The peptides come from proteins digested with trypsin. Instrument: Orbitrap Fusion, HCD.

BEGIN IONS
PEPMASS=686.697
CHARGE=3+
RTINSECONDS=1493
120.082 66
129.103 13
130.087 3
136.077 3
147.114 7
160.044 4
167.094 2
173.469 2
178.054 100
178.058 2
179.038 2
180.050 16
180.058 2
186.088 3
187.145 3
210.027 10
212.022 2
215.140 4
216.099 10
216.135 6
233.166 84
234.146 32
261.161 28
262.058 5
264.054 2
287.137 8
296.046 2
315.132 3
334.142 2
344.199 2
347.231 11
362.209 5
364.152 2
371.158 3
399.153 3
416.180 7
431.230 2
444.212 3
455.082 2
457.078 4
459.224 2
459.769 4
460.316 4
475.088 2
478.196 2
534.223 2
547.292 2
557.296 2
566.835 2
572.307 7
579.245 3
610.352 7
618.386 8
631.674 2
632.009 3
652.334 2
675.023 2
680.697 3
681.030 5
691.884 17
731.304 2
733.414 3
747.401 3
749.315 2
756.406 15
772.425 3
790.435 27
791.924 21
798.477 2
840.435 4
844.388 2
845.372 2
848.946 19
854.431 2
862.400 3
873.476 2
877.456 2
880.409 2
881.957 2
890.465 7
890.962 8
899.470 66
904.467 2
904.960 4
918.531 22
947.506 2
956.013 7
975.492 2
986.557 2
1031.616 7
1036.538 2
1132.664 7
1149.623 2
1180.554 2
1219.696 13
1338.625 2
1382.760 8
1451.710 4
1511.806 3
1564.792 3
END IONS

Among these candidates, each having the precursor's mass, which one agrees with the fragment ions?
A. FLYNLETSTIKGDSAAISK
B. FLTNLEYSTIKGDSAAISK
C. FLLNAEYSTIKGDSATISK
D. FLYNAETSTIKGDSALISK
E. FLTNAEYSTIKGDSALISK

E
Matched ions (b and y): 6 for A, 9 for B, 6 for C, 17 for D and 25 for E.

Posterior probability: 99%
Ion assignments: 120.082 imm(F) | 129.103 y1-18 | 130.087 y1-17 | 136.077 imm(Y) | 147.114 y1 | 186.088 internal NA | 187.145 internal LT-28 | 215.140 internal LT | 216.099 internal TN | 216.135 y2-18 | 233.166 a2 | 234.146 y2 | 261.161 b2 | 287.137 internal TNA | 315.132 internal NAE | 344.199 b3-18 | 347.231 y3 | 362.209 b3 | 364.152 internal AEY | 416.180 internal TNAE | 459.224 b4-17 | 459.769 y9^2+ | 460.316 y4 | 478.196 internal NAEY | 547.292 b5 | 566.835 y11^2+ | 610.352 y12^2+ | 618.386 y6 | 680.697 precursor-18^3+ | 681.030 precursor-17^3+ | 691.884 y13^2+ | 733.414 y7 | 747.401 y14-18^2+ | 756.406 y14^2+ | 772.425 y8-18 | 790.435 y8 | 791.924 y15^2+ | 840.435 y16-17^2+ | 848.946 y16^2+ | 890.465 y17-18^2+ | 890.962 y17-17^2+ | 899.470 y17^2+ | 904.467 b17-17^2+ | 918.531 y9 | 947.506 y18-17^2+ | 956.013 y18^2+ | 1031.616 y10 | 1132.664 y11 | 1219.696 y12 | 1382.760 y13 | 1511.806 y14